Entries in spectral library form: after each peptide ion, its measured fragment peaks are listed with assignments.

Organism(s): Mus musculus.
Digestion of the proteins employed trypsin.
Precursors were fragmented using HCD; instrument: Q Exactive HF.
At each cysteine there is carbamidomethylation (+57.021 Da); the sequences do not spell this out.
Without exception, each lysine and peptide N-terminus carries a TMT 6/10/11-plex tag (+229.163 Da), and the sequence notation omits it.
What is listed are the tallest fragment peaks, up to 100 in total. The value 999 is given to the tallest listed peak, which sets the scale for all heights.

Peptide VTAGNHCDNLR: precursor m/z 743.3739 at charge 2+
peak 121.032 / 15
peak 133.043 / 25 (imm. C(cam))
peak 138.306 / 12
peak 140.960 / 15
peak 144.071 / 13
peak 156.113 / 16
peak 156.121 / 15
peak 158.092 / 74 (y1-NH3)
peak 158.136 / 67
peak 169.103 / 14
peak 175.119 / 357 (y1)
peak 176.160 / 126
peak 187.962 / 14
peak 188.160 / 189
peak 200.140 / 80
peak 200.153 / 14
peak 207.088 / 16
peak 213.801 / 280
peak 229.167 / 17
peak 230.170 / 999 (whole tag)
peak 238.599 / 14
peak 246.165 / 14
peak 247.197 / 24
peak 248.181 / 393
peak 248.187 / 39
peak 251.244 / 14
peak 268.368 / 15
peak 271.177 / 24 (y2-NH3)
peak 276.065 / 21 (internal CD)
peak 288.204 / 73 (y2)
peak 297.226 / 15
peak 298.097 / 45 (internal HC)
peak 300.240 / 18
peak 301.244 / 288 (a1)
peak 301.422 / 63
peak 301.432 / 30
peak 323.910 / 13
peak 329.238 / 241 (b1)
peak 329.249 / 16
peak 334.200 / 16
peak 350.195 / 24
peak 368.193 / 16
peak 375.900 / 14
peak 380.168 / 16 (internal AGNH)
peak 385.220 / 131 (y3-NH3)
peak 386.260 / 61
peak 386.961 / 13
peak 390.108 / 20 (internal CDN)
peak 402.246 / 470 (y3)
peak 405.228 / 16 (b6^2)
peak 413.124 / 19 (internal HCD)
peak 422.161 / 14
peak 429.303 / 23
peak 430.286 / 145 (b2)
peak 453.221 / 16
peak 463.206 / 22
peak 467.613 / 13
peak 471.246 / 23
peak 473.328 / 17 (a3)
peak 481.215 / 26
peak 500.247 / 17 (y4-NH3)
peak 501.324 / 79 (b3)
peak 517.274 / 51 (y4)
peak 525.031 / 15
peak 544.987 / 14
peak 558.346 / 28 (b4)
peak 575.371 / 18
peak 599.779 / 19 (b9^2)
peak 625.913 / 13
peak 627.494 / 15
peak 640.252 / 48
peak 644.393 / 62 (a5)
peak 652.320 / 25
peak 660.279 / 18 (y5-NH3)
peak 663.216 / 15
peak 672.388 / 246 (b5)
peak 677.304 / 61 (y5)
peak 683.414 / 13
peak 684.174 / 15
peak 698.931 / 14
peak 764.423 / 28
peak 767.750 / 14
peak 781.452 / 72 (a6)
peak 809.447 / 55 (b6)
peak 814.363 / 25 (y6)
peak 911.377 / 20 (y7-NH3)
peak 927.372 / 16
peak 928.186 / 15
peak 983.401 / 16
peak 985.427 / 53 (y8)
peak 990.465 / 15
peak 1056.466 / 69 (y9)
peak 1058.466 / 14
peak 1139.498 / 20 (y10-H2O)
peak 1157.512 / 165 (y10)
peak 1237.606 / 17
peak 1256.583 / 24
peak 1263.732 / 16
peak 1311.587 / 76
peak 1328.614 / 311
Posterior probability: 0.99